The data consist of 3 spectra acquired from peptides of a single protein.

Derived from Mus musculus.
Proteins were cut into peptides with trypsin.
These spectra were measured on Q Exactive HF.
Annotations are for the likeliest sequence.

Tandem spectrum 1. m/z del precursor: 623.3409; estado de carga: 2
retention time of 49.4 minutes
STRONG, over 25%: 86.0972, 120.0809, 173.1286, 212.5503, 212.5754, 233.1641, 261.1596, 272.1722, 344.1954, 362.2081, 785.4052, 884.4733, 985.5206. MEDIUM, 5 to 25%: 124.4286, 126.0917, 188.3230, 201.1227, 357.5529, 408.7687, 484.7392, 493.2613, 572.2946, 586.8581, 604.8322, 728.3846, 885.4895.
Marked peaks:
mz,ion
86.0972,immonium L/I
120.0809,immonium F
173.1286,int. TV-CO
201.1227,int. TV
233.1641,a2+
261.1596,b2+
272.1722,y2+
344.1954,b3-H2O+
362.2081,b3+
493.2613,y9++
572.2946,y4+
728.3846,y6+
785.4052,y7+
884.4733,y8+
985.5206,y9+
Rank 1: FLTVGGVYHPR
Probability correct: 0.99
Alternative assignments: -

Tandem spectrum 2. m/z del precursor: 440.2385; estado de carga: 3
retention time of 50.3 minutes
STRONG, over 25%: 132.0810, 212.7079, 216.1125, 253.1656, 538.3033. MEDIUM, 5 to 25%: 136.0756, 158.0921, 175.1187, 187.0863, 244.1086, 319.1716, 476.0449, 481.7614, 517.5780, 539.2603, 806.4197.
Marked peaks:
mz,ion
136.0756,immonium Y
158.0921,y1-NH3+
175.1187,y1+
216.1125,a2+
244.1086,b2+
319.1716,y3+
481.7614,y9++
538.3033,y10++
539.2603,y5+
806.4197,y8+
Rank 1: GWIRPGLGYGSR
Probability correct: 0.99
Alternative assignments: -

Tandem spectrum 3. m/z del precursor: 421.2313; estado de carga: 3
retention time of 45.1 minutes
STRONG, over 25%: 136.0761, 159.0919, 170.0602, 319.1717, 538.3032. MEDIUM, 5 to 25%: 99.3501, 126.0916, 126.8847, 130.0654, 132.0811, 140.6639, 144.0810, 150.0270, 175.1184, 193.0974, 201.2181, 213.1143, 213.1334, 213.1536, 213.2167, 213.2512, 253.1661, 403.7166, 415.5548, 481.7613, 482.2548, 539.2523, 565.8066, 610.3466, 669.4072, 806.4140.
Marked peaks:
mz,ion
136.0761,immonium Y
159.0919,immonium W
175.1184,y1+
319.1717,y3+
415.5548,precursor-NH3+++
481.7613,y9++
538.3032,y10++
539.2523,y5+
610.3466,b5+
806.4140,y8+
Rank 1: WIRPGLGYGSR
Probability correct: 0.99
Alternative assignments: -

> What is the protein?
Glutathione S-transferase 3, mitochondrial (Mgst3, Q9CPU4).

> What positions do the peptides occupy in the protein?
FLTVGGVYHPR (74-84), GWIRPGLGYGSR (138-149), WIRPGLGYGSR (139-149).

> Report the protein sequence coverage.
The peptides cover 23 of the 153 residues, i.e. 15%.